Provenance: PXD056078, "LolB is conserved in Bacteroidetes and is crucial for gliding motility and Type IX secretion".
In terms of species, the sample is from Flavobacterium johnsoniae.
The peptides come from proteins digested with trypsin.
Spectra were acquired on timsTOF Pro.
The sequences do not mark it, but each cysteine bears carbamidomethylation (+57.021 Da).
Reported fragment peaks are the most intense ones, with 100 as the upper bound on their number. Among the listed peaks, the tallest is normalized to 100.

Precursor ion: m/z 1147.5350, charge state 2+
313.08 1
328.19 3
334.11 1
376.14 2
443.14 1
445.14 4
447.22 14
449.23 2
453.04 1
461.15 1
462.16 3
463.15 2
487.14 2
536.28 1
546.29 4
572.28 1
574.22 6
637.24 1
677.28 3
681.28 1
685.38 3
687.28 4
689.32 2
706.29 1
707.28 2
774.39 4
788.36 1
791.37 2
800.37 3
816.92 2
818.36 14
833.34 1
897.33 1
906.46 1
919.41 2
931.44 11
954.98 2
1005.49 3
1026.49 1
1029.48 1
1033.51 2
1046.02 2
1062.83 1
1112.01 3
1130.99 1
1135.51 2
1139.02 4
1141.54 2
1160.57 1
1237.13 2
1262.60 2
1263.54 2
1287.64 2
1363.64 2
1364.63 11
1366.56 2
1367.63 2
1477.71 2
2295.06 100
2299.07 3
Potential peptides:
1. MDSEELIITQEACDIVNEGK (confidence 0.90)
Precursor error: +4.4 ppm | Intensity explained: 24% | Backbone bonds with an ion: 8 of 19 | Protein: S-adenosylmethionine:tRNA ribosyltransferase-isomerase (queA, A5FMM5) | Residues: 232-251 | Species: Flavobacterium johnsoniae
Peak identities:
447.22	y4
546.29	y5
774.39	y7
1363.64	y12
334.11	b3
463.15	b4
818.36	b7
931.44	b8
1160.57	b10
445.14	b4-H2O
1139.02	precursor-NH3++
328.19	int(DIV)
461.15	int(DSEE)